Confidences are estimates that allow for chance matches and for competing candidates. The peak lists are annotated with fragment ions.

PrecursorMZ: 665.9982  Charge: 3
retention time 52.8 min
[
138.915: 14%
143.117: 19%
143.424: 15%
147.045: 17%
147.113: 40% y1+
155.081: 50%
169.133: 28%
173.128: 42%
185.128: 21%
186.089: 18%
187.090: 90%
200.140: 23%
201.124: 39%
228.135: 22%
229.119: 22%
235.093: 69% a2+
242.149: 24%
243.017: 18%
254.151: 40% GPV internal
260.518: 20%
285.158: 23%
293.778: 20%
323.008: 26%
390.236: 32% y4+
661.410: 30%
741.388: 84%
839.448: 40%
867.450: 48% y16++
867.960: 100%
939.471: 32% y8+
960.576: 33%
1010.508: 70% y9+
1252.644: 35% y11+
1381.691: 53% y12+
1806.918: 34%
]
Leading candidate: MMGPVVEELAKEYEGSVK (good)
Mods: none | Molecular formula: C87H142N20O29S2 | Intensity explained: 32% | Bond coverage: 7 of 17 | Precursor neutral mass: 1994.973 Da

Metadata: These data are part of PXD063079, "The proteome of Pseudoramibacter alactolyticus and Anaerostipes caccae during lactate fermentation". The study's record names Anaerostipes caccae and Pseudoramibacter alactolyticus. Sample details: material: cells; time: mid-exponential phase. The sample was digested using trypsin. Acquired on Q Exactive with HCD.